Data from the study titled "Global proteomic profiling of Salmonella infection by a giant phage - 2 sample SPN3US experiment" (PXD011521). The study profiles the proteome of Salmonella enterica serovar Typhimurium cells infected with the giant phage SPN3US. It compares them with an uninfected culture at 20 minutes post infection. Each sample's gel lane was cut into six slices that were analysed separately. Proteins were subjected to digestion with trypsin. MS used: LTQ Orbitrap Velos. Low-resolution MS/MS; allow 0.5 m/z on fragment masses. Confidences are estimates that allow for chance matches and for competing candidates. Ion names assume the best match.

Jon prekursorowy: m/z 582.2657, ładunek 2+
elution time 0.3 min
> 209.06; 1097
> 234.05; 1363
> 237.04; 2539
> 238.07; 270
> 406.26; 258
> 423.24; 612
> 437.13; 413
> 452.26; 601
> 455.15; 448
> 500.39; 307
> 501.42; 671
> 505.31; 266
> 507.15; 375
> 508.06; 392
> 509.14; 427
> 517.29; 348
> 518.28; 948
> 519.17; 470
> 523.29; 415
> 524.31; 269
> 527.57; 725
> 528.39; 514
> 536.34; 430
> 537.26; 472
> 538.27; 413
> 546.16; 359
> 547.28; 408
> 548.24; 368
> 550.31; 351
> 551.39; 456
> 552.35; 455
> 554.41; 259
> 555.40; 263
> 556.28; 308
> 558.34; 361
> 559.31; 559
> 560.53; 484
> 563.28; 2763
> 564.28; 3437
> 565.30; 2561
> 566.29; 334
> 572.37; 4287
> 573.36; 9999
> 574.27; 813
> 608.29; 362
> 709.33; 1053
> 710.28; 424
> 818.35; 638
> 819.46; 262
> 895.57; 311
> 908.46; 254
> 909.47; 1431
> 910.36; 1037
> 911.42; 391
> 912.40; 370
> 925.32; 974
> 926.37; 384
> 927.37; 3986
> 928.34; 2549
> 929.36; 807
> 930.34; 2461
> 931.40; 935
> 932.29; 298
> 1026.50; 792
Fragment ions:
m/z 573.36: p-H2O++
m/z 927.37: y8
m/z 928.34: y8 13C
m/z 237.04: b2
m/z 930.34: b8
m/z 234.05: y2
m/z 209.06: a2
m/z 709.33: y7
m/z 931.40: b8 13C
m/z 1026.50: y9
m/z 455.15: b3
m/z 710.28: y7 13C
m/z 437.13: b3-H2O
m/z 507.15: y5
m/z 608.29: y6
m/z 556.28: b4
m/z 406.26: y4
Candidate peptides:
1. HVW(+31.99)TTTGDSK (prob. 90%)
Modified residues: dioxidation on W3
Formula: C49H74N14O19
Theoretical neutral mass: 1162.5255 Da
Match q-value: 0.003
Order not shown by the fragments: G7-D8, S9-K10